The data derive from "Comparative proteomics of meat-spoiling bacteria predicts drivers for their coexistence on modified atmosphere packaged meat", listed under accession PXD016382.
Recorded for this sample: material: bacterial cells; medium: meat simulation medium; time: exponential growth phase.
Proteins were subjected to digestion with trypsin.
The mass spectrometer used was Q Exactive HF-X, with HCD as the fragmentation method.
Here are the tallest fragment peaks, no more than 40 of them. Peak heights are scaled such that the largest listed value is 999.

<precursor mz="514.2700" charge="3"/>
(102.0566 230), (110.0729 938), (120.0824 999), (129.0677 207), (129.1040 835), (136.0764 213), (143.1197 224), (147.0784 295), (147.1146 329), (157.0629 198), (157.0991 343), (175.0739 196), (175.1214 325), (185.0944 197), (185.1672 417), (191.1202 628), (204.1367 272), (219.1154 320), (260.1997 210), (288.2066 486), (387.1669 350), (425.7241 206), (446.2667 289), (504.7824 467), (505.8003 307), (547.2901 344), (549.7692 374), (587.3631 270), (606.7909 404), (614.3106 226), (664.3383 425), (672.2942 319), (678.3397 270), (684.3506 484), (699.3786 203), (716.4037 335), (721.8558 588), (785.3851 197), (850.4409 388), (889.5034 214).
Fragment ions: 147.1146: y1+ +K, 672.2942: y6+, 785.3851: y7+ +L, 129.1040: y1-H2O+, 185.1672: a2+, 102.0566: immonium E, 110.0729: immonium H
Possible peptides: {"LVNQGMILGSN[Deamidated]HEK": "50%", "FSRGNFNMQVRGK": "10%"}
Precursor neutral mass: 1539.788 Da